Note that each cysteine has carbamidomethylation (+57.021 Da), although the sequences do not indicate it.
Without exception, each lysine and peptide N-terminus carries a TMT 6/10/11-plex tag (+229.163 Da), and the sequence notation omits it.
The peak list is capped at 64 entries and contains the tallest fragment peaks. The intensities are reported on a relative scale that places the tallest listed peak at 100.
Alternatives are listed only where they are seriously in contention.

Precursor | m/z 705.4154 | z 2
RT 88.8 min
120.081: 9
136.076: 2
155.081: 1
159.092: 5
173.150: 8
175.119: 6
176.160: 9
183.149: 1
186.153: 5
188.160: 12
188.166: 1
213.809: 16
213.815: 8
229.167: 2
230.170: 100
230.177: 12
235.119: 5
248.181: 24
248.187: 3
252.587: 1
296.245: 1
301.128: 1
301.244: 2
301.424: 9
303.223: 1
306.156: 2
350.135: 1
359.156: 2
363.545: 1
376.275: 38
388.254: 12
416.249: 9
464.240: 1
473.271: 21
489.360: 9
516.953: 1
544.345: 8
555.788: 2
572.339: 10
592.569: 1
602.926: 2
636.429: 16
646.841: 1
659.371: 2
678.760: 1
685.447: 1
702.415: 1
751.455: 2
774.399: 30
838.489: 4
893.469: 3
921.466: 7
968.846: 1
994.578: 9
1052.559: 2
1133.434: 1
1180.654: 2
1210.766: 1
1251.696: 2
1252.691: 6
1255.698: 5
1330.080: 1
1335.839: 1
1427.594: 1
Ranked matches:
- WGVSDFIK	0.99
Mods: only the fixed ones
Formula: C62[13C]8H106N12[15N]2O16
Calculated mass: 1408.8120 Da
Precursor error: +3.0 ppm
Intensity explained: 63%
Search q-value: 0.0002
Species: Mus musculus
Neutral mass: 1408.816 Da
Marked peaks: 120.081 is Imm-F; 159.092 is Imm-W; 230.170 is intact tag; 350.135 is internal SDF; 359.156 is internal GVSD; 376.275 is y1; 388.254 is a1; 416.249 is b1; 473.271 is b2; 489.360 is y2; 544.345 is a3; 572.339 is b3; 636.429 is y3; 659.371 is b4; 751.455 is y4; 774.399 is b5; 838.489 is y5; 893.469 is a6; 921.466 is b6; 994.578 is y7

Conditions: The sample originates from Mus musculus. Sample conditions: run type: fraction series; material: hippocampus; time: 12 months of age; extract: RIPA-insoluble fraction (8 M urea, 2% SDS); tmt mix: wild type and N40K transgenic; fraction: 28. Proteins were subjected to digestion with trypsin. The fragmentation method was HCD, and the measurements were made on Q Exactive HF.